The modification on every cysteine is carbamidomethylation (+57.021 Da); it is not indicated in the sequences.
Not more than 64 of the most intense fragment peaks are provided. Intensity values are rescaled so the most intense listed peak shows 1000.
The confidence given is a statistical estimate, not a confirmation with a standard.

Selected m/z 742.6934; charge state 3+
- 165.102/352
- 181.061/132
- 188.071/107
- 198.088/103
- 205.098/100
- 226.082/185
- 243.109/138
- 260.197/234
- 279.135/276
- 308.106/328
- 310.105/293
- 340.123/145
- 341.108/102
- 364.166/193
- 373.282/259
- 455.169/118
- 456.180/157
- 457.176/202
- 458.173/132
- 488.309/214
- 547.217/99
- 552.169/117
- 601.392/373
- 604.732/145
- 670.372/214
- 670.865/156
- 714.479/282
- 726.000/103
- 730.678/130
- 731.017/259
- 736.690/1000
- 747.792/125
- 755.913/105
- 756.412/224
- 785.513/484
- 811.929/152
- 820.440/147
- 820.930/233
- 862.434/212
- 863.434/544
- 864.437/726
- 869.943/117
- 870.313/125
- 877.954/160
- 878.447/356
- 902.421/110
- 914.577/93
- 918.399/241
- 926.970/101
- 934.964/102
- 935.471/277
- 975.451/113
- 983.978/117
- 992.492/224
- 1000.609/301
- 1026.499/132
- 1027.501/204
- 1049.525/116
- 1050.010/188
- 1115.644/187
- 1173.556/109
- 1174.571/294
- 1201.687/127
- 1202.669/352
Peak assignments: y2 = 260.197 | y3 = 373.282 | y4 = 488.309 | y5 = 601.392 | y6 = 714.479 | y7 = 785.513 | y9 = 1000.609 | y10 = 1115.644 | y11 = 1202.669 | y12++ = 670.372 | y14++ = 756.412 | y15++ = 820.930 | y16++ = 878.447 | y17++ = 935.471 | y18++ = 992.492 | y19++ = 1049.525 | b2 = 243.109 | y15-H2O++ = 811.929 | y16-NH3++ = 869.943 | y17-NH3++ = 926.970 | y18-NH3++ = 983.978 | b2-NH3 = 226.082 | b3-NH3 = 340.123 | b8-NH3 = 870.313 | b10-H2O++ = 547.217 | b11-H2O++ = 604.732 | b14-H2O++ = 747.792 | b17-H2O++ = 918.399 | b18-NH3++ = 975.451 | precursor-H2O+++ = 736.690
Top hit: QNNNDETAHSN(+0.98)SQALLDLLK
Reliability: very likely, 95%
Could also be: n/a
Calculated monoisotopic mass: 2225.0560 Da
Precursor error: +1.1 ppm
Share of listed intensity explained: 52%
Bonds covered: 16 of 19
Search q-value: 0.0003
Organism: Saccharomyces cerevisiae
Order not shown by the fragments: T7-A8, S12-Q13, L19-K20

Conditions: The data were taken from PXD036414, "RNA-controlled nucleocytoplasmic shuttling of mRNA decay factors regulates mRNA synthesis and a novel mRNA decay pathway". The sample was obtained from Saccharomyces cerevisiae. FLAG-tagged Xrn1 interactome affinity purified from yeast, separated by SDS-PAGE, in-gel trypsin digestion, LC-MS/MS on Q Exactive. Sample details: treatment: anti-FLAG pull-down (bait Xrn1-FLAG); extract: SDS-PAGE in-gel tryptic digest. The enzyme used for digestion was trypsin. Instrument: Q Exactive; fragmentation: HCD.